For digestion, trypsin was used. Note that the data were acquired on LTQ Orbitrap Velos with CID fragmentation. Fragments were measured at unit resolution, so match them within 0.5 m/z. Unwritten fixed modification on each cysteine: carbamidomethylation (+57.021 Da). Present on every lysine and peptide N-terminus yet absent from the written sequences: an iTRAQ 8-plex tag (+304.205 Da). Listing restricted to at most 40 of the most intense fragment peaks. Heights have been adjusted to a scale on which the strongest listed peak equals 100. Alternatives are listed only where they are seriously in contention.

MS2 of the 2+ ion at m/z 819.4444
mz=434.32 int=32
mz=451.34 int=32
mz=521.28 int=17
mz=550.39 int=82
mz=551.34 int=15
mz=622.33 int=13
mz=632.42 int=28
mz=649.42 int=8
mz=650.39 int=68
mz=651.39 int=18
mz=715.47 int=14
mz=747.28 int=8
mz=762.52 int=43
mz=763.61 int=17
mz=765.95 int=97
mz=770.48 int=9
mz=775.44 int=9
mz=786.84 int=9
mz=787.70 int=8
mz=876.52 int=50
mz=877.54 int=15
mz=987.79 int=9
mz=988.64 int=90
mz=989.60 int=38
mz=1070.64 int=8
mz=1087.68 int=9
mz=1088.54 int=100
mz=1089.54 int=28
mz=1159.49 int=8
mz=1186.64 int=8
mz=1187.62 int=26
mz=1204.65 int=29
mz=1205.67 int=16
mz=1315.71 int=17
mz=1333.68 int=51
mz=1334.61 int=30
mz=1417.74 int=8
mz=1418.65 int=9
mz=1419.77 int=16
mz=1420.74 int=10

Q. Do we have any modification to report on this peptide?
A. Modifications to report: none.

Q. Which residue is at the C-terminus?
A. Lysine, written K.

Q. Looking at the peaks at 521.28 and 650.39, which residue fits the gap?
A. Observed 129.11, residue mass 129.04, matched to glutamate (E).

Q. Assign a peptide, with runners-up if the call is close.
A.
1) ESEPEPDVK (prob. 99%)

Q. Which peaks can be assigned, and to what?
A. 434.32 is b1, 451.34 is y1, 521.28 is b2, 550.39 is y2, 551.34 is y2 M+1, 622.33 is a3, 632.42 is b3-H2O, 650.39 is b3, 651.39 is b3 M+1, 747.28 is b4, 762.52 is y4, 763.61 is y4 M+1, 876.52 is b5, 877.54 is b5 M+1, 988.64 is y6, 989.60 is y6 M+1, 1088.54 is b7, 1089.54 is b7 M+1, 1159.49 is a8, 1186.64 is y8-H2O, 1187.62 is b8, 1204.65 is y8, 1205.67 is y8 M+1

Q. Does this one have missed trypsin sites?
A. None present.

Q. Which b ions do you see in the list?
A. b1, b2, b3, b4, b5, b7 and b8.

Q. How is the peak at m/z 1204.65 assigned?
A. The peak at m/z 1204.65 is assigned to y8, which represents the last 8 residues (SEPEPDVK), charge 1+.